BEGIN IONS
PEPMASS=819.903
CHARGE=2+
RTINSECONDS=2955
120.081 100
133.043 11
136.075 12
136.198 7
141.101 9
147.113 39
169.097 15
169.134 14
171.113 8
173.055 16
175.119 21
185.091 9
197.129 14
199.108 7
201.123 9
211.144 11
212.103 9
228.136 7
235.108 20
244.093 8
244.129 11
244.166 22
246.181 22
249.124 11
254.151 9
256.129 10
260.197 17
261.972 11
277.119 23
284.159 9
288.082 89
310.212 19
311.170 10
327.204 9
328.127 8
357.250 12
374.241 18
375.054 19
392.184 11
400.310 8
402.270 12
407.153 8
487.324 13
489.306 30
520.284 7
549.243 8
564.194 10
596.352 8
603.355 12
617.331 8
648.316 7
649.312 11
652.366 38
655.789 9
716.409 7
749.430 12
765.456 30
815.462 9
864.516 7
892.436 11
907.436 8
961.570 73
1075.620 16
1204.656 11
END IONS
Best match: DGDFENPVLYSGVVK
Probability correct: 99%
Modified residues: none
Intensity explained: 60%
Protein: Endoplasmic reticulum resident protein 29 (ERP29, A0A8C0P2T5)
Protein positions: 123-137
Species: Canis lupus
Measured neutral mass: 1637.791 Da
Annotated peaks:
imm. F: 120.081
b3+: 288.082
y9+: 961.570
y1+: 147.113
y6+: 652.366
y7+: 765.456
y5+: 489.306
internal FE: 277.119
y2+: 246.181
internal PVL: 310.212
b2+: 173.055
y10+: 1075.620
internal PV-CO: 169.134
internal PV: 197.129
imm. Y: 136.075
y4+: 402.270
internal FE-CO: 249.124
y11+: 1204.656
internal SGV: 244.129
internal NPV: 311.170
b5+: 564.194
internal NP: 212.103
internal EN: 244.093
internal PVLYSG: 617.331
y8+: 864.516

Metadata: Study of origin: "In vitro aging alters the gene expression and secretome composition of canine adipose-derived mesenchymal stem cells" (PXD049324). Material from Canis lupus familiaris was analysed. Experimental condition: strain: adipose-derived mesenchymal stem cells; material: secretome (conditioned culture medium); health: healthy donor; medium: serum-free DMEM low glucose, 48 h; extract: TCA/deoxycholate protein precipitation, trypsin digest. The protein sample was treated with trypsin for digestion. The measurements were made on Q Exactive Plus.